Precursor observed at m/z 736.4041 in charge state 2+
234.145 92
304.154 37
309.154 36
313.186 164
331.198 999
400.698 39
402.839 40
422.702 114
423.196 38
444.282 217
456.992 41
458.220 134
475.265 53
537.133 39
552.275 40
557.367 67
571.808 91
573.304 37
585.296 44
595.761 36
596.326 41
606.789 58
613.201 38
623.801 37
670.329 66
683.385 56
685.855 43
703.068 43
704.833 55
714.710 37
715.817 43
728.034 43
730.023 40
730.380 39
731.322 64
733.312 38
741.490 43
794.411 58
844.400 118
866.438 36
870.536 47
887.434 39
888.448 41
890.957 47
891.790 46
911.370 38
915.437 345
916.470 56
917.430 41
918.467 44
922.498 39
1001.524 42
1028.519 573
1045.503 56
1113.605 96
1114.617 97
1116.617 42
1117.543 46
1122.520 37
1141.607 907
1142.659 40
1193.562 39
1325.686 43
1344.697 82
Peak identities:
ion	m/z
y2	234.145
y3-H2O	313.186
y3	331.198
b6 2+	422.702
y4	444.282
b7 2+	458.220
y5	557.367
b5	731.322
y7	741.490
b6	844.400
y8	870.536
b7	915.437
b8	1028.519
a9	1113.605
a9 M+1	1114.617
b9	1141.607
b11	1325.686
Call: [+57.0215]-RVC[+57.0215]EEIAIIPSK
Conf.: low
Also possible: RVC[+57.0215]E[+57.0215]EIAIIPSK (very low)
Measured neutral mass: 1470.794 Da

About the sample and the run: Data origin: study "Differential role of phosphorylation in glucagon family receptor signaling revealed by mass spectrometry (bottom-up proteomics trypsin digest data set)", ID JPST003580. The sample analysed here came from Homo sapiens. Experimental condition: strain: FreeStyle 293-F; material: cells; treatment: vehicle (DMSO); time: 10 min. Proteins were digested with trypsin.